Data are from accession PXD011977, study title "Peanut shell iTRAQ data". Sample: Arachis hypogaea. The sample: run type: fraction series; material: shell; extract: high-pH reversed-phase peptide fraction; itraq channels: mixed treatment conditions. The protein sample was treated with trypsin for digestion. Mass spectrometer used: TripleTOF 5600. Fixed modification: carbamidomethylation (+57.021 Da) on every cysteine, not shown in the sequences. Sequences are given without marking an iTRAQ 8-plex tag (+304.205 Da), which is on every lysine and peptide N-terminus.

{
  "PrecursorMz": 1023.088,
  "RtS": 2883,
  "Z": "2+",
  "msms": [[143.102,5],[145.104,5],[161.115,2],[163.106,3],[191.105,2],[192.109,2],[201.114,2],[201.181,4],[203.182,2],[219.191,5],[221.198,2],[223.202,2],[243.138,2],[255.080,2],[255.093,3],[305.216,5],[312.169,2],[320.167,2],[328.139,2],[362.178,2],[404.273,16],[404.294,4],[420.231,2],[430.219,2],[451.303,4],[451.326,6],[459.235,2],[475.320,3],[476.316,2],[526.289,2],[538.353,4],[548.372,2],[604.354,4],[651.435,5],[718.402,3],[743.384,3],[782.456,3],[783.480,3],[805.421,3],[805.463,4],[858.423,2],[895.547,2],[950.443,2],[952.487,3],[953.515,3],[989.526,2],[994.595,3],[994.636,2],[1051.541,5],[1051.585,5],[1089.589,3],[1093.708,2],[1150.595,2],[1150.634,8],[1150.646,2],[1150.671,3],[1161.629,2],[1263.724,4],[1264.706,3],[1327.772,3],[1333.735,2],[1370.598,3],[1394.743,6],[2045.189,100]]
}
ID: VAENSFVVIMLSK
How sure: 0.99
Modifications: only the fixed ones
Calculated mass: 2044.1852 Da
Share of listed intensity explained: 60%
Cleavages seen: 12 of 12
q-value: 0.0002
Protein: DNA repair protein RAD23 (Ahy_A04g017094, A0A445D9W3)
Residues: 141-153
Organism: Arachis hypogaea
Neutral mass: 2044.161 Da
Assigned peaks: 305.216 (whole tag) | 404.273 (b1) | 451.326 (y1) | 475.320 (b2) | 476.316 (b2 13C) | 538.353 (y2) | 604.354 (b3) | 651.435 (y3) | 718.402 (b4) | 782.456 (y4) | 805.421 (b5) | 895.547 (y5) | 952.487 (b6) | 994.636 (y6) | 1051.585 (b7) | 1093.708 (y7) | 1150.646 (b8) | 1263.724 (b9) | 1327.772 (y9) | 1394.743 (b10) | 2045.189 (prec)